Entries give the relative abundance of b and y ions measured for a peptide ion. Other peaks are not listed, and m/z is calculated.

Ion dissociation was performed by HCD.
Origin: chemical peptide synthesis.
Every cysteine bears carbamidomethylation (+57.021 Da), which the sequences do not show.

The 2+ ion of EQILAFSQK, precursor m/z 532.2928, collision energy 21
147.113 6 y1
258.108 32 b2
275.171 3 y2
347.200 3 y6++
362.203 27 y3
371.193 12 b3
403.742 13 y7++
467.771 2 y8++
484.277 3 b4
509.272 65 y4
555.314 2 b5
580.309 100 y5
693.393 71 y6
806.477 51 y7

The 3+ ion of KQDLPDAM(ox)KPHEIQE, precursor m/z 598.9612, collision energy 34
148.060 100 y1
257.161 23 b2
276.119 51 y2
349.179 4 b6++
372.188 43 b3
384.698 4 b7++
389.203 9 y3
440.730 4 y7++
458.216 4 b8++
485.272 79 b4
518.246 13 y4
549.766 4 y9++
639.319 30 b11++
655.305 9 y5
655.806 13 y11++
697.352 43 b6
703.840 34 b12++
712.348 4 y12++
752.357 26 y6
760.382 26 b13++
768.389 19 b7
824.412 6 b14++
880.452 9 y7
915.424 4 b8

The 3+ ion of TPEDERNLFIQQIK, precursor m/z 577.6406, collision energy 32
147.113 20 y1
199.108 20 b2
260.197 13 y2
328.150 1 b3
388.255 6 y3
421.686 7 b7++
443.177 4 b4
478.228 7 b8++
516.314 13 y4
551.762 6 b9++
580.351 4 y9++
608.304 6 b10++
629.398 21 y5
644.872 49 y10++
702.386 49 y11++
766.907 100 y12++
776.466 14 y6
815.433 54 y13++
842.364 4 b7
955.448 6 b8
1003.594 1 y8
1102.516 7 b9
1343.659 1 b11

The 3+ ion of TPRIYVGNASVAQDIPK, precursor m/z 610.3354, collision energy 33
147.113 14 y1
244.166 100 y2
316.182 5 b5++
336.190 2 y6++
355.209 4 b3
357.250 13 y3
365.716 3 b6++
385.724 4 y7++
394.227 3 b7++
429.240 4 y8++
451.248 15 b8++
464.759 5 y9++
468.293 8 b4
472.277 10 y4
486.767 17 b9++
521.780 12 y10++
600.335 16 y5
631.356 31 b5
671.372 78 y6
730.425 23 b6
770.441 28 y7
787.446 31 b7
793.420 2 b15++
857.473 37 y8
901.489 31 b8
928.510 7 y9
972.526 9 b9
1042.553 13 y10
1059.558 9 b10
1099.574 2 y11
1158.627 2 b11
1472.749 1 b14

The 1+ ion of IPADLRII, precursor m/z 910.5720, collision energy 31
211.144 2 b2
397.208 7 b4
401.287 6 y3
510.292 2 b5
514.371 100 y4
629.398 1 y5
666.393 14 b6
700.435 1 y6
779.477 5 b7
797.488 17 y7

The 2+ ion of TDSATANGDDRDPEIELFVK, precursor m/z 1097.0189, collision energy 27
147.113 26 y1
246.181 35 y2
393.250 43 y3
506.334 32 y4
547.236 11 b6
635.376 14 y5
723.292 16 b14++
779.834 13 b15++
833.327 11 b9
844.356 78 b16++
900.898 48 b17++
988.982 99 y18++
1219.482 100 b12
1245.684 13 y10
1360.711 18 y11
1558.662 15 b15
1687.704 20 b16
1800.788 18 b17
1947.857 13 b18

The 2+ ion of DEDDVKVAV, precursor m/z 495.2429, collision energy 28
118.086 40 y1
189.123 31 y2
245.077 100 b2
288.192 3 y3
360.104 19 b3
373.208 1 y7++
401.185 2 b7++
416.287 37 y4
436.703 5 b8++
437.729 2 y8++
475.131 21 b4
515.355 25 y5
574.199 20 b5
630.382 25 y6
702.294 6 b6
745.409 96 y7
801.362 30 b7
872.400 29 b8